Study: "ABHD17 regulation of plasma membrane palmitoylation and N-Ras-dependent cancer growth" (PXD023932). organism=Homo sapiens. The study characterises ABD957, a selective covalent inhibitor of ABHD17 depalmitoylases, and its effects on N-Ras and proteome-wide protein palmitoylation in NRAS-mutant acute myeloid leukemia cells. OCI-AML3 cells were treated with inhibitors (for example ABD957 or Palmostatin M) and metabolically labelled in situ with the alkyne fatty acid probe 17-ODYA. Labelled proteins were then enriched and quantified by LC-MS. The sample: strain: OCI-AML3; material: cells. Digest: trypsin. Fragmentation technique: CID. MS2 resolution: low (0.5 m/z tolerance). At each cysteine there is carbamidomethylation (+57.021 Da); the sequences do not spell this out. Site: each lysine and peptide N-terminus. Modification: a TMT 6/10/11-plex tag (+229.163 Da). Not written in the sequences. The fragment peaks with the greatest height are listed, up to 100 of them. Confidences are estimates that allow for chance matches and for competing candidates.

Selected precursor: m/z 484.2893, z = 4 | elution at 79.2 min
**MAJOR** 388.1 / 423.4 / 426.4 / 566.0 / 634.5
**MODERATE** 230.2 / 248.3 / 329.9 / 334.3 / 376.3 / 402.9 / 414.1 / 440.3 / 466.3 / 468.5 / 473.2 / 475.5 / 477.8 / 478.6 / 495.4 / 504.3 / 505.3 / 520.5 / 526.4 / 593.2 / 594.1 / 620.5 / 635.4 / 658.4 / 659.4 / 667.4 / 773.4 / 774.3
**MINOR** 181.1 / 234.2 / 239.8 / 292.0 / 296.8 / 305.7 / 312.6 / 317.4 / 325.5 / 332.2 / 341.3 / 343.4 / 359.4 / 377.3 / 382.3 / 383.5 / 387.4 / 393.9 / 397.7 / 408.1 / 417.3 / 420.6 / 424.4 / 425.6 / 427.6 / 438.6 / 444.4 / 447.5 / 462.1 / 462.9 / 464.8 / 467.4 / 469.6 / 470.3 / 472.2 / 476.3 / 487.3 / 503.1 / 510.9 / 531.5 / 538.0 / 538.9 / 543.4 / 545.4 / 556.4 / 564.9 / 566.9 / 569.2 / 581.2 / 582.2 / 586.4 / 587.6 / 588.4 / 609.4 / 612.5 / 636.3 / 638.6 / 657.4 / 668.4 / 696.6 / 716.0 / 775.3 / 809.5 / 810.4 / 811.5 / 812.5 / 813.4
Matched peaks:
376.3: y1
504.3: y2
667.4: y3
388.1: y5 3+
426.4: y6 3+
444.4: b2
658.4: b4
329.9: b4 2+
773.4: b5
566.0: b6 2+
634.5: b7 2+
423.4: b7 3+
477.8: b8 3+
520.5: b9 3+
487.3: y2-NH3
377.3: y1 isotope
505.3: y2 isotope
659.4: b4 isotope
668.4: y3 isotope
774.3: b5 isotope
Possible identities:
- ITVDDKHYQK: 99%
Mods: only the fixed ones
Molecular formula: C79[13C]12H147N18[15N]3O24
Theoretical neutral mass: 1933.1241 Da
Precursor error: +2.0 ppm
Source protein: Alpha-S2-casein (CSN1S2, P02663)
Location: 86-95
Neutral mass: 1933.128 Da